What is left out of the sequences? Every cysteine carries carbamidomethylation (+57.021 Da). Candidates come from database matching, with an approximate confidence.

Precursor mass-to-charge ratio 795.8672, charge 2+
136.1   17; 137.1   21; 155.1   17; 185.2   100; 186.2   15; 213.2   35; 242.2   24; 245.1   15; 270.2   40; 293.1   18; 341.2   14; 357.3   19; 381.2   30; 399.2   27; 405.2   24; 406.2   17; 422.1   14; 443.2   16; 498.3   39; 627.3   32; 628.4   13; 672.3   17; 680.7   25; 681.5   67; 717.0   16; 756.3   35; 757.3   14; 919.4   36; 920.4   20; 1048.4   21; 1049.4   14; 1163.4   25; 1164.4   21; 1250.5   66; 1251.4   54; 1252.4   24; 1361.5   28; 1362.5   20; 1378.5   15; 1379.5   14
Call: VLQSDEYEEVEDK(+8.01)
Confidence: 99%
Alternatives: none in contention
Mods: a heavy SILAC label on K13
Formula: C61[13C]6H103N13[15N]2O29
Calculated monoisotopic mass: 1589.7188 Da
Mass error: +0.7 ppm
Source protein: Importin-8 (IPO8, O15397)
Measured neutral mass: 1589.720 Da
Order not shown by the fragments: V1-L2
Assignments: 136.1 [imm Y] | 137.1 [y1-H2O] | 155.1 [y1] | 185.2 [a2] | 213.2 [b2] | 270.2 [y2] | 341.2 [b3] | 381.2 [y3-H2O] | 399.2 [y3] | 498.3 [y4] | 627.3 [y5] | 628.4 [y5 13C] | 672.3 [b6] | 680.7 [y11-H2O++] | 756.3 [y6] | 757.3 [y6 13C] | 919.4 [y7] | 920.4 [y7 13C] | 1048.4 [y8] | 1049.4 [y8 13C] | 1163.4 [y9] | 1164.4 [y9 13C] | 1250.5 [y10] | 1251.4 [y10 13C] | 1361.5 [y11-NH3] | 1362.5 [y11-NH3 13C] | 1378.5 [y11] | 1379.5 [y11 13C]

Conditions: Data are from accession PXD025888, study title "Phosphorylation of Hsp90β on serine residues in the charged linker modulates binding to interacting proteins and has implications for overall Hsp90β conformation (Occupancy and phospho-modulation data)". The biological material was derived from Homo sapiens. MS used: Orbitrap Fusion. Fragment tolerance: 0.5 m/z.